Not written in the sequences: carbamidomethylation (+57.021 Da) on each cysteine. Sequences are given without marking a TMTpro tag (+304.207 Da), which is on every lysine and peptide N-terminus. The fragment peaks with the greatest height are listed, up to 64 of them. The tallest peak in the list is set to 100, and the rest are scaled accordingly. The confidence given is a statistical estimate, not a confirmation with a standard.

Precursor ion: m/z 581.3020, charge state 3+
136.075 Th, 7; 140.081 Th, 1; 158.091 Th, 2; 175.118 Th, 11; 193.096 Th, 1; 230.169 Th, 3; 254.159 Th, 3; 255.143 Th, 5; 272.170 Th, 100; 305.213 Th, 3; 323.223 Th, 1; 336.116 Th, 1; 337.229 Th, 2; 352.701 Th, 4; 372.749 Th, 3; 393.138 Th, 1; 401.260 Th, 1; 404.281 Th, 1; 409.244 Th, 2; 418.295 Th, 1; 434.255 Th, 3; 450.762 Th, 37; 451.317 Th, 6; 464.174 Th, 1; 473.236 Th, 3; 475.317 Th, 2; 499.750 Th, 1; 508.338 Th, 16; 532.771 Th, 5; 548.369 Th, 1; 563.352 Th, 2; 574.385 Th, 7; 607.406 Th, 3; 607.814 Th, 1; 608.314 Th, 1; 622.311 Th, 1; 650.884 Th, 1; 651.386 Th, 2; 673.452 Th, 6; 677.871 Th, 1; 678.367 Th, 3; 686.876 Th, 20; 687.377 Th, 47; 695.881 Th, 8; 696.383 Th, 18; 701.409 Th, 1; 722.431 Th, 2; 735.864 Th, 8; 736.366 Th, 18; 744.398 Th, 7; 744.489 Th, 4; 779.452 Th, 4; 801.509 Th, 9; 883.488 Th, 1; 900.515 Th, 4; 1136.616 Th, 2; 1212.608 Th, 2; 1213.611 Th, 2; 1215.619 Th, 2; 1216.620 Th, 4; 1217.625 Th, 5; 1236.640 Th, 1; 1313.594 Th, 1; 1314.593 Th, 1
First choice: ENRLT[+79.9663]PFLDPR (99%)
Mods: phosphorylation on T5 | Elemental formula: C68[13C]7H122N19[15N]2O24P | Monoisotopic mass: 1740.8885 Da | Explained intensity: 60% | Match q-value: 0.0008 | Order not shown by the fragments: N2-R3, P6-D9
Annotation: [(175.118, "y1 +R"), (272.170, "y2 +P"), (744.398, "y6"), (434.255, "b1 +E"), (352.701, "b3++ +NR"), (409.244, "b4++ +L"), (499.750, "b5++ +T[+79.9663]"), (735.864, "b9++"), (158.091, "y1-NH3"), (254.159, "y2-H2O"), (255.143, "y2-NH3"), (687.377, "b3-NH3"), (900.515, "b5-H3PO4"), (450.762, "b5-H3PO4++"), (686.876, "b9-H3PO4++"), (473.236, "int PFLD"), (305.213, "cleaved tag")]

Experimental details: Digestion protease: trypsin. Method used for fragmentation: HCD.